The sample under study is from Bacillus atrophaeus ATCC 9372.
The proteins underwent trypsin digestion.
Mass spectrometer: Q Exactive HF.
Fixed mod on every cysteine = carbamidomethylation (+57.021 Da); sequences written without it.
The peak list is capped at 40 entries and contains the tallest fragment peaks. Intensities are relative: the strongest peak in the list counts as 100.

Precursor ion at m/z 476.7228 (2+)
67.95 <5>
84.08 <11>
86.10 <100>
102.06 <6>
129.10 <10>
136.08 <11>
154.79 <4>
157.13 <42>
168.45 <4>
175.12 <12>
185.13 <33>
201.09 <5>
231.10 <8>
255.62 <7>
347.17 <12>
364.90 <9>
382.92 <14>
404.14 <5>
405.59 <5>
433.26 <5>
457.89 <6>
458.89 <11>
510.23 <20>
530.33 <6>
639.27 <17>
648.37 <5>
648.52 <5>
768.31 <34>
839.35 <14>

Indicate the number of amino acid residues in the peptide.
Length: 8 residues.

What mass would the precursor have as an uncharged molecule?
Taking the proton mass 1.00728 off the m/z and then multiplying by 2 gives 951.431 Da.

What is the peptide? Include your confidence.
LAEEYGDR
ID confidence: near certain, 99%
Also possible: none in contention

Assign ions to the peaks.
[(86.10, "L/I immonium"), (102.06, "E immonium"), (136.08, "Y immonium"), (157.13, "a2"), (175.12, "y1"), (185.13, "b2"), (201.09, "int(AE)"), (255.62, "y4(2+)"), (347.17, "y3"), (510.23, "y4"), (639.27, "y5"), (768.31, "y6"), (839.35, "y7")]

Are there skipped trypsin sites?
No site was missed.

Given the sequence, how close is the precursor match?
Compared with the calculated m/z (476.7222), the error amounts to +1.3 ppm.

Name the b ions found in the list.
b2.